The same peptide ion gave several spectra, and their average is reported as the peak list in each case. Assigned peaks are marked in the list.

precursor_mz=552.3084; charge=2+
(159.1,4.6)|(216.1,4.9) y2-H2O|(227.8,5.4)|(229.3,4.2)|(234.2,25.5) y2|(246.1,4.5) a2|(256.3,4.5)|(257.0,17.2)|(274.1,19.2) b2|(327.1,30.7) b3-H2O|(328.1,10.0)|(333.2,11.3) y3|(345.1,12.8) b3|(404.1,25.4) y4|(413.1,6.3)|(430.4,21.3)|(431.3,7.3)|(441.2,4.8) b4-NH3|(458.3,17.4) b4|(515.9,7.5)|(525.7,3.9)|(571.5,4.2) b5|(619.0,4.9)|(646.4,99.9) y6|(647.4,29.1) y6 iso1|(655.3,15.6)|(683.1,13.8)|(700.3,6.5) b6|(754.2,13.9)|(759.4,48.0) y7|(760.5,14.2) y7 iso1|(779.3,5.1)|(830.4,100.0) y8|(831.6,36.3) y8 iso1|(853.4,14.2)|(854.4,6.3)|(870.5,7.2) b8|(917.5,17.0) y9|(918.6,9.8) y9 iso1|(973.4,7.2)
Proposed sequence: WSAILEAVSK [almost certain, 99%]
Formula: C51H82N12O15; Protein: UDP-glucose:glycoprotein glucosyltransferase (gpt1, Q09140); Residues: 909-918; Protein's organism: Schizosaccharomyces pombe

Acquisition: The sample was sourced from Schizosaccharomyces pombe. The fragments were produced by CID. Fragment tolerance: 0.5 m/z.